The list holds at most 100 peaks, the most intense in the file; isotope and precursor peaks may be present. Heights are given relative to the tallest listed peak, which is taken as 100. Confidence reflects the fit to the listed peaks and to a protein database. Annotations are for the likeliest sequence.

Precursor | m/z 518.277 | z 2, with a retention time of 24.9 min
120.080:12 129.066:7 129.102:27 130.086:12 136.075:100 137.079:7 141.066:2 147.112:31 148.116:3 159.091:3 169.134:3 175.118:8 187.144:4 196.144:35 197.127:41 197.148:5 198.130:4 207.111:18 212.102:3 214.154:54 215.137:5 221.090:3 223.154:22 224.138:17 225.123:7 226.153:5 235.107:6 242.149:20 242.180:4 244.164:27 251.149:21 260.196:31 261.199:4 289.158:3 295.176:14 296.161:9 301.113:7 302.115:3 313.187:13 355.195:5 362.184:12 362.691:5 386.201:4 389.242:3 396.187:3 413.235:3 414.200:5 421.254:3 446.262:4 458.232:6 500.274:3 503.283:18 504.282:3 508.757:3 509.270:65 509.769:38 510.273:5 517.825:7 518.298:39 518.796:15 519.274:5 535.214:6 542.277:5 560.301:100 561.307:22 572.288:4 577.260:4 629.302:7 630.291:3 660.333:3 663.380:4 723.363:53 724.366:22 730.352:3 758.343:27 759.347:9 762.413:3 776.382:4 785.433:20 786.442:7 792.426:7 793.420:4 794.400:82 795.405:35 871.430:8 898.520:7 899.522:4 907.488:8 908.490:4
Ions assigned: 147.112 -> y(1) +K, 260.196 -> y(2) +L, 389.242 -> y(3) +E, 446.262 -> y(4) +G, 503.283 -> y(5) +G, 560.301 -> y(6) +G, 723.363 -> y(7) +Y, 362.184 -> y(7)(2+), 794.400 -> y(8) +A, 907.488 -> y(9) +L, 242.149 -> b(2) +QL, 313.187 -> b(3) +A, 129.102 -> y(1)-H2O, 130.086 -> y(1)-NH3, 776.382 -> y(8)-H2O, 224.138 -> b(2)-H2O, 225.123 -> b(2)-NH3, 295.176 -> b(3)-H2O, 296.161 -> b(3)-NH3, 458.232 -> b(4)-H2O, 572.288 -> b(6)-H2O, 629.302 -> b(7)-H2O, 630.291 -> b(7)-NH3, 758.343 -> b(8)-H2O, 871.430 -> b(9)-H2O, 214.154 -> a(2), 509.270 -> parent-H2O(2+), 207.111 -> internal-AY-CO, 221.090 -> internal-YG, 235.107 -> internal-AY, 301.113 -> internal-GGGE, 136.075 -> immonium Y, 137.079 -> immonium Y+i, 148.116 -> y(1)+i, 261.199 -> y(2)+i, 302.115 -> internal-GGGE+i, 504.282 -> y(5)+i, 509.769 -> parent-H2O(2+)+i, 510.273 -> parent-H2O(2+)+2i, 561.307 -> y(6)+i, 724.366 -> y(7)+i, 759.347 -> b(8)-H2O+i, 795.405 -> y(8)+i, 908.490 -> y(9)+i
Match: QLAYGGGELK - 99%
Modifications: none; Calculated mass: 1034.5397 Da; Bond coverage: 9 of 9; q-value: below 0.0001; Source protein: Structural maintenance of chromosomes protein 1 (him-1, O01789); Residues: 640-649; Protein's organism: Caenorhabditis elegans; Precursor neutral mass: 1034.539 Da

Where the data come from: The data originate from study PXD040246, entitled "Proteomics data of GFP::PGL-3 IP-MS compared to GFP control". This one is from Caenorhabditis elegans. Embryo extracts incubated with GFP-Trap beads, washed, boiled in SDS buffer, SDS-PAGE and in-gel digestion; nanoLC (C18, 73-min gradient) on Orbitrap Exploris 480 with FAIMS Pro (CV -45/-65), DDA, label-free quantification. Sample conditions: material: embryos; treatment: heat stress (26 °C); extract: GFP-Trap immunoprecipitation. Proteolysis was carried out with trypsin. Spectra were recorded on Orbitrap Exploris 480 using HCD fragmentation.